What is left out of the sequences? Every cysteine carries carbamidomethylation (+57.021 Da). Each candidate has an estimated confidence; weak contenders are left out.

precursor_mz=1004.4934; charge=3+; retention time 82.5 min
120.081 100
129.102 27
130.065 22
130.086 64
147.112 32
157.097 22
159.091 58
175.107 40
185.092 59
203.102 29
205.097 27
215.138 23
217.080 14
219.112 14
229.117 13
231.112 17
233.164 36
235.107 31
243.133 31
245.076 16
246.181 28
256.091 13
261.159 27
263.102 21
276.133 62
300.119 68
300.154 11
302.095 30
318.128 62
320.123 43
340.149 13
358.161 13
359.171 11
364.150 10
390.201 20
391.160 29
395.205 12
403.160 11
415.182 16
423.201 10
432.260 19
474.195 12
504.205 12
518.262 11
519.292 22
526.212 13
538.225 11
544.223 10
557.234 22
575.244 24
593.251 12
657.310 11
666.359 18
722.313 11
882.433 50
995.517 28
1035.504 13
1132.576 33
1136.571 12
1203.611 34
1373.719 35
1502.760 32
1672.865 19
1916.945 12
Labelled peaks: 120.08 imm. F | 129.10 y1-H2O | 130.09 y1-NH3 | 147.11 y1 | 159.09 imm. W | 175.11 a2 | 185.09 b2-H2O | 203.10 b2 | 205.10 FG internal | 215.14 IE-CO internal | 217.08 TD internal | 219.11 AF internal | 229.12 LD internal | 233.16 FI-CO internal | 235.11 FS internal | 243.13 IE internal | 245.08 DE internal | 246.18 y2 | 261.16 FI internal | 263.10 DF internal | 276.13 FGA internal | 300.12 b3-H2O | 300.15 EGI internal | 302.10 DEG internal | 318.13 b3 | 320.12 DFG internal | 340.15 ELD-H2O internal | 358.16 ELD internal | 364.15 TDF internal | 390.20 FIE internal | 391.16 DFGA internal | 415.18 LDEG internal | 423.20 FGAF internal | 432.26 y3 | 504.21 b5-H2O | 519.29 y4 | 575.24 b6-H2O | 593.25 b6 | 666.36 y5 | 722.31 b7-H2O | 882.43 y7 | 995.52 y8 | 1132.58 y9 | 1136.57 y20++ | 1203.61 y10 | 1373.72 y12 | 1502.76 y13 | 1672.87 y15 | 1916.95 y17
Best hit: TTDFGAFIELDEGIEGLAHISEFSWVK, 99%
Chemical formula: C139H203N31O44; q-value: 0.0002; Precursor neutral mass: 3010.458 Da

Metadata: Origin (species): Treponema denticola ATCC 35405. Sample details: strain: ATCC 35405. Digest: trypsin. The instrument in this experiment was Q Exactive.